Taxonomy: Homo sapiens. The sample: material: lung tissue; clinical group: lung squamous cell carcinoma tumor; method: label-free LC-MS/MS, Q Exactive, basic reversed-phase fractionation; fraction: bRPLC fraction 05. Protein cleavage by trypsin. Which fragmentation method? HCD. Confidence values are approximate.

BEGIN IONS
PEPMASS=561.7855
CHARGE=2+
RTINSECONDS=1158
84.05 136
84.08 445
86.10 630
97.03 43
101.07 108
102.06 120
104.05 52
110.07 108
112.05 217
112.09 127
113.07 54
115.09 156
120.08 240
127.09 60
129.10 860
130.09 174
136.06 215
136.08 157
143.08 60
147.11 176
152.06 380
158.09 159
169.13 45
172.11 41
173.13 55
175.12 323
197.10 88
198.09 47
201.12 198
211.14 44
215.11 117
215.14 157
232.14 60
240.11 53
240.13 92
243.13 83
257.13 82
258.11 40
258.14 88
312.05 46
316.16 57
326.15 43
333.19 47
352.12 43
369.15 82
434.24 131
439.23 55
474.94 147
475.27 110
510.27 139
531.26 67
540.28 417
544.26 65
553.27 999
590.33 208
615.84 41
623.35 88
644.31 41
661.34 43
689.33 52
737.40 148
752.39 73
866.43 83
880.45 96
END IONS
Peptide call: [+43.0058]-GREFGVTTGR
P(correct): 0.99
PTMs: carbamylation on the N-terminus
Molecular formula: C46H75N17O16
Precursor error: -1.2 ppm
Matched intensity: 36%
Bonds covered: 7 of 9
Taxon: Homo sapiens
Fragment assignments: 553.27: parent-NH3^2, 175.12: y1, 120.08: imm. F, 590.33: y6, 158.09: y1-NH3, 737.40: y7, 84.05: imm. E-H2O, 434.24: y4, 112.09: imm. R-NH3, 102.06: imm. E, 215.11: y2-NH3, 240.13: GVT-H2O internal, 258.14: GVT internal, 866.43: y8, 257.13: b2, 369.15: b3-NH3, 232.14: y2, 316.16: y3-NH3, 240.11: b2-NH3, 689.33: b6, 333.19: y3, 661.34: a6